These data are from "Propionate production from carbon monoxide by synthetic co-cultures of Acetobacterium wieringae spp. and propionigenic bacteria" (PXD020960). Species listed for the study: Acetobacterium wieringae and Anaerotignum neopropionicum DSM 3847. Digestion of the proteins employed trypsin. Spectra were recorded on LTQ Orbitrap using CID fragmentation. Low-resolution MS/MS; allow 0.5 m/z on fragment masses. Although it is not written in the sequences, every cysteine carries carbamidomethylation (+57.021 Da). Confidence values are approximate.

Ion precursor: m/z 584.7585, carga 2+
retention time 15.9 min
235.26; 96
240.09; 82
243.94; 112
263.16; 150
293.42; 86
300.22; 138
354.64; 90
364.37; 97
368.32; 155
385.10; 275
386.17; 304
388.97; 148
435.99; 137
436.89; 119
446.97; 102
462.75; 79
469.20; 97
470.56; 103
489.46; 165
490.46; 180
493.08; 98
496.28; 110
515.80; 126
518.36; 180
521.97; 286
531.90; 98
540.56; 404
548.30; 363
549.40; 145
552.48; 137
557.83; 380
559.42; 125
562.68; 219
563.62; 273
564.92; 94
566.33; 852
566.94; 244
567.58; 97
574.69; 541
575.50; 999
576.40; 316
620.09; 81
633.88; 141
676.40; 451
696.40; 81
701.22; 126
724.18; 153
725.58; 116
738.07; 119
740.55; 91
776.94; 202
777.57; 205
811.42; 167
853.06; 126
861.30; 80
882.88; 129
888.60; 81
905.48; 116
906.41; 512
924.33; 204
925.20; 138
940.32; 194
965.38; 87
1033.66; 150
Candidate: FDETTGEVDR - high
Theoretical neutral mass: 1167.5044 Da; Precursor mass error: -1.7 ppm; Explained intensity: 25%; Cleavages seen: 5 of 9; Residues the ladder does not order: F1-D2, E7-R10
Labelled peaks:
- a2, 235.26
- b2, 263.16
- a3, 364.37
- b4, 493.08
- y4, 518.36
- y5, 575.50
- y5 isotope, 576.40
- y6, 676.40
- y7, 777.57
- y8, 906.41